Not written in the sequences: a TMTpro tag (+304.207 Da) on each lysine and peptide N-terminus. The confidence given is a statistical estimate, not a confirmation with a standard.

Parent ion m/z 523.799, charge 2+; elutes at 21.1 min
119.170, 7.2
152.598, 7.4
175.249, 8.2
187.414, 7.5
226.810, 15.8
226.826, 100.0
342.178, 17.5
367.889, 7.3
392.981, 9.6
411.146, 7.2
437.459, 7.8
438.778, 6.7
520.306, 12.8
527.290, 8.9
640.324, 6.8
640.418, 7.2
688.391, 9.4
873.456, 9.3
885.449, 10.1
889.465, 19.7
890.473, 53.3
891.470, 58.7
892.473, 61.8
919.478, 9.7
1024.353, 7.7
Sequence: SQPAPSR, high
Elemental formula: C38[13C]7H76N12[15N]2O14 | Theoretical neutral mass: 1045.5841 Da | Bond coverage: 2 of 6 | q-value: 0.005
Labelled peaks:
ion	m/z
y3-NH3	342.178
b2	520.306
y5	527.290
b4	688.391

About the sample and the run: Cleavage enzyme: trypsin. The spectra were recorded on Orbitrap Fusion Lumos.